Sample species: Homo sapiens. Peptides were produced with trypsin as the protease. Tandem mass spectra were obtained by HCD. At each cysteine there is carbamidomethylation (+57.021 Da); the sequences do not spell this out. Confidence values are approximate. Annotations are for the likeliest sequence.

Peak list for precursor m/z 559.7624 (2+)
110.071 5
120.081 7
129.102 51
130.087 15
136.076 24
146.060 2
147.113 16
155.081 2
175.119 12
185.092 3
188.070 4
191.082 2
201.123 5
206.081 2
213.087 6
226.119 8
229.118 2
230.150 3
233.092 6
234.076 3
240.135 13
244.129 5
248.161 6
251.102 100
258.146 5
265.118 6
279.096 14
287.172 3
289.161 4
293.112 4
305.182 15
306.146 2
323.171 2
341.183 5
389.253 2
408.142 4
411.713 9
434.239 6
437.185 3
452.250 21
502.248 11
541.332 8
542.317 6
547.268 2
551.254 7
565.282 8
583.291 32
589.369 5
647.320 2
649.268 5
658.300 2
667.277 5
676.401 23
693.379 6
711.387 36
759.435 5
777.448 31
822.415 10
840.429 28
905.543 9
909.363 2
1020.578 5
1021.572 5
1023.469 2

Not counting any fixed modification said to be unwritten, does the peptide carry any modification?
No modification to report.

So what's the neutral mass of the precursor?
1117.510 Da, from (m/z − 1.00728) × 2.

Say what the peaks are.
147.113: y1 | 248.161: y2 | 305.182: y3 | 452.250: y4 | 583.291: y5 | 711.387: y6 | 840.429: y7 | 502.248: y8(2+) | 279.096: b2 | 408.142: b3 | 667.277: b5 | 129.102: y1-18 | 130.087: y1-17 | 230.150: y2-18 | 287.172: y3-18 | 434.239: y4-18 | 565.282: y5-18 | 693.379: y6-18 | 822.415: y7-18 | 411.713: y7-18(2+) | 649.268: b5-18 | 251.102: a2 | 551.254: p-17(2+) | 240.135: EK-18 internal | 258.146: EK internal | 265.118: YE-28 internal | 293.112: YE internal | 306.146: FGT internal | 437.185: MFGT internal | 120.081: imm(F) | 136.076: imm(Y)

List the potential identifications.
DYEKMFGTK [99%]
Apparently also in the isolation window: PDKTSTVLTR/2 at m/z 559.31, with 175.119: y1 | 213.087: b2 | 341.183: b3 | 389.253: y3 | 589.369: y5 | 676.401: y6 | 777.448: y7 | 905.543: y8